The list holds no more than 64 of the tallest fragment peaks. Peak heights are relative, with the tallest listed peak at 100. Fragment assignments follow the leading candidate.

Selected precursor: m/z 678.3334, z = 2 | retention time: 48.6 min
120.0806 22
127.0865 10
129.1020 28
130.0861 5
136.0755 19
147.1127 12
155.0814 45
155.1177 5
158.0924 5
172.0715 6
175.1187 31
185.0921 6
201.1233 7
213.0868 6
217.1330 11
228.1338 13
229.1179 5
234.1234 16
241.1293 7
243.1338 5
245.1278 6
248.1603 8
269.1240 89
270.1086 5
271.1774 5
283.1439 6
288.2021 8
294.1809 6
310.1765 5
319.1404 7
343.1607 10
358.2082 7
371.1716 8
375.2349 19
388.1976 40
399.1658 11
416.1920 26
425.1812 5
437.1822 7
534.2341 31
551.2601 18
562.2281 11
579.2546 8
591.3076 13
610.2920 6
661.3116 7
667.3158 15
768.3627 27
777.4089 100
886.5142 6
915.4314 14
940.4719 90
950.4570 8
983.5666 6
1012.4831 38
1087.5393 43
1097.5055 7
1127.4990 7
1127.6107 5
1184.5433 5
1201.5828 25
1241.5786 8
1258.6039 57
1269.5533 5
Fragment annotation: 120.0806 immonium F, 127.0865 a2, 136.0755 immonium Y, 155.0814 b2, 158.0924 y1-NH3, 172.0715 GN internal, 175.1187 y1, 201.1233 SI internal, 241.1293 a3, 269.1240 b3, 271.1774 y2-NH3, 288.2021 y2, 319.1404 GNF internal, 358.2082 y3-NH3, 375.2349 y3, 388.1976 a4, 399.1658 b4-NH3, 416.1920 b4, 425.1812 NFY internal, 551.2601 a5, 562.2281 b5-NH3, 579.2546 b5, 591.3076 y5, 661.3116 y6-NH3, 777.4089 y7, 940.4719 y8, 1087.5393 y9, 1201.5828 y10, 1241.5786 y11-NH3, 1258.6039 y11
Top hit: PGNFYVSSESIR 99%
Elemental formula: C60H90N16O20 | Monoisotopic mass: 1354.6517 Da | Share of listed intensity explained: 68% | Bond coverage: 9 of 11

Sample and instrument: The biological source of the sample is Homo sapiens. Sample details: clinical group: histologically normal; time: adult; material: B cells; extract: basic reversed-phase peptide fractionation; method: basic reversed-phase fractionation, LTQ Orbitrap Elite; fraction: 05. Digestion was done with trypsin. The method of fragmentation was HCD.